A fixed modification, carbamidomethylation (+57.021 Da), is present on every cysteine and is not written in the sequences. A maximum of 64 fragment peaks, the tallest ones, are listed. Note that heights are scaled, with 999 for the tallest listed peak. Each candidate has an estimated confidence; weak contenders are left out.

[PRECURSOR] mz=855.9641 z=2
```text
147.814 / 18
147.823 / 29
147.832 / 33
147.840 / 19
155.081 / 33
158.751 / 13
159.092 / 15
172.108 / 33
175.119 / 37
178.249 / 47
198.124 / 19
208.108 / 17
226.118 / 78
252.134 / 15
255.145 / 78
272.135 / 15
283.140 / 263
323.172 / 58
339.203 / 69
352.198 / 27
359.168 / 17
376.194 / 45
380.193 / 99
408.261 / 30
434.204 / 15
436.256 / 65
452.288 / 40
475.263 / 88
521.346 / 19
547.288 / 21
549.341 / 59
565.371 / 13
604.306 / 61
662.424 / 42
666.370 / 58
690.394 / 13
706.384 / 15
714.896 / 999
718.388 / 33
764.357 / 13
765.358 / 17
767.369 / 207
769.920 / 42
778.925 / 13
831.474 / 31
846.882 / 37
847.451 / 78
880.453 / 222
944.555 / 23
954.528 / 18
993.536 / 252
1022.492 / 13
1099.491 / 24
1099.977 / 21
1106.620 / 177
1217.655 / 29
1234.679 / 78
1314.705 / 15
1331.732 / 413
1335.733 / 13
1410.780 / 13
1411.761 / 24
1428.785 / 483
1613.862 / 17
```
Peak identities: 175.119 (y1); 376.194 (y3); 475.263 (y4); 604.306 (y5); 767.369 (y6); 880.453 (y7); 993.536 (y8); 1106.620 (y9); 1234.679 (y10); 1331.732 (y11); 666.370 (y11²⁺); 1428.785 (y12); 714.896 (y12²⁺); 778.925 (y13²⁺); 1613.862 (y14); 155.081 (b2); 283.140 (b3); 380.193 (b4); 718.388 (b7); 831.474 (b8); 944.555 (b9); 1335.733 (b12); 272.135 (y2-NH3); 359.168 (y3-NH3); 1217.655 (y10-NH3); 1314.705 (y11-NH3); 1410.780 (y12-H2O); 1411.761 (y12-NH3); 706.384 (y12-NH3²⁺); 769.920 (y13-H2O²⁺); 255.145 (a3); 352.198 (a4); 690.394 (a7); 847.451 (p-NH3²⁺); 198.124 (QP-CO internal); 226.118 (QP internal); 323.172 (QPP internal); 339.203 (PQL internal); 436.256 (PPQL internal); 452.288 (PQLL internal); 549.341 (PPQLL internal); 565.371 (PQLLI internal); 662.424 (PPQLLI internal)
Likeliest peptide: PGQPPQLLIYEVSNR
Probability correct: 99%
Formula: C77H123N21O23
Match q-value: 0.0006
From protein: Immunoglobulin kappa variable 2D-29 (IGKV2D-29, A0A075B6S2)
Position in protein: 65-79
Organism: Homo sapiens
Measured neutral mass: 1709.914 Da
Order taken from the database: S13-N14

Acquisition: The biological material was derived from Homo sapiens. Recorded for this sample: material: blood plasma IgG; clinical group: healthy control. The peptides come from proteins digested with trypsin. Spectra were acquired by HCD fragmentation; the instrument was Orbitrap Fusion Lumos.